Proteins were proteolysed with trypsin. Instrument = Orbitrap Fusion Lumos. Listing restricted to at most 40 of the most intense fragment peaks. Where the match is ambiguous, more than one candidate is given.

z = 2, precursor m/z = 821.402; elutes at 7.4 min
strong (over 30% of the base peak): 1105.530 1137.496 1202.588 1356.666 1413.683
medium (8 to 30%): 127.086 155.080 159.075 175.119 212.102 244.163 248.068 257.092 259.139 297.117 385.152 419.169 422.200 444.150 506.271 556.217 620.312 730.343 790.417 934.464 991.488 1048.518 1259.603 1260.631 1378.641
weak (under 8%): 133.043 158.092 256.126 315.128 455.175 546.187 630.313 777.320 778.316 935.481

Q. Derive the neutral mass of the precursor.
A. 1640.789 Da, calculated as (m/z − 1.00728) × 2.

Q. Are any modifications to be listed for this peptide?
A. No modifications to list.

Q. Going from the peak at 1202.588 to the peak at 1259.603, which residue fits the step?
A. Between the peaks lies a gap of 57.015, matching glycine (G), for which the residue mass is 57.021.

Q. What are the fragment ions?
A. 175.12 y1+ +R, 506.27 y4+ +PAY, 620.31 y5+ +N, 790.42 y7+ +GI, 934.46 y9+ +GS, 991.49 y10+ +G, 1048.52 y11+ +G, 1105.53 y12+ +G, 1202.59 y13+ +P, 1259.60 y14+ +G, 630.31 y14++, 1356.67 y15+ +P, 1413.68 y16+ +G, 158.09 y1-NH3+, 422.20 b5-H2O+, 127.09 int(GP-CO), 155.08 int(GP), 212.10 int(NP)

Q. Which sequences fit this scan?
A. EVGPGPGGGGSGINPAYR [0.99]